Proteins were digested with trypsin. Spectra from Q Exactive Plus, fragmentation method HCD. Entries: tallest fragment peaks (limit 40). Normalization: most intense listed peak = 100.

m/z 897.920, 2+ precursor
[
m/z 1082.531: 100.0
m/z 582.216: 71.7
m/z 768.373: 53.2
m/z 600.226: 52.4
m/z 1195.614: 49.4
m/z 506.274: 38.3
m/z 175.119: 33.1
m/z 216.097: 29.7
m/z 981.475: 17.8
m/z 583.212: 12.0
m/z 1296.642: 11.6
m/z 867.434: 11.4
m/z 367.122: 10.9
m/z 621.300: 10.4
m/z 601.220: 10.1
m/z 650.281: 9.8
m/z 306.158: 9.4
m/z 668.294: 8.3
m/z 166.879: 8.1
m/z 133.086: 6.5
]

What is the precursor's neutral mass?
In daltons, 1793.825, from (m/z − 1.00728) × 2.

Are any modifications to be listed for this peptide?
Yes (cyclisation to pyroglutamate on the N-terminus).

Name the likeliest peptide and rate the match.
{"(-17.03)-QGDTNTITNVFDTVMR": "almost certain, 99%"}

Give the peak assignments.
1082.531 y9, 582.216 b6-H2O, 768.373 y6, 600.226 b6, 1195.614 y10, 506.274 y4, 175.119 y1, 216.097 int(TN), 981.475 y8, 1296.642 y11, 867.434 y7, 367.122 b4-H2O, 621.300 y5, 306.158 y2

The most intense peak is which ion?
What appears at m/z 1082.531 is y9, namely the last 9 residues (TNVFDTVMR), charge 1+.